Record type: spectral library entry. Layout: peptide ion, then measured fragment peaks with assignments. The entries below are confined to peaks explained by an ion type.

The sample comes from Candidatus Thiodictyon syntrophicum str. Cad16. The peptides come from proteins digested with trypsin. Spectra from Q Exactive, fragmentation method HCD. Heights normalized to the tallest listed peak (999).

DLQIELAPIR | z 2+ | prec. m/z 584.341
175.12   133 <y1>
201.12   857 <a2>
229.12   304 <b2>
242.15   80 <internal LQ>
357.18   506 <b3>
368.23   108 <y3-NH3>
385.26   581 <y3>
456.29   456 <y4>
461.28   283 <y8-H2O²⁺>
569.38   625 <y5>
698.42   957 <y6>
811.50   999 <y7>
922.54   114 <y8-NH3>
How sure: 99%

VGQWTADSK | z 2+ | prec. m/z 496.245
129.10   410 <a2>
147.11   100 <y1>
157.10   179 <b2>
159.09   177 <imm. W>
186.09   130 <internal GQ>
234.14   999 <y2>
285.15   135 <b3>
349.17   143 <y3>
409.20   179 <y7-H2O²⁺>
420.21   575 <y4>
521.26   591 <y5>
707.34   770 <y6>
818.37   159 <y7-NH3>
875.39   165 <y8-NH3>
892.41   660 <y8>
How sure: 99%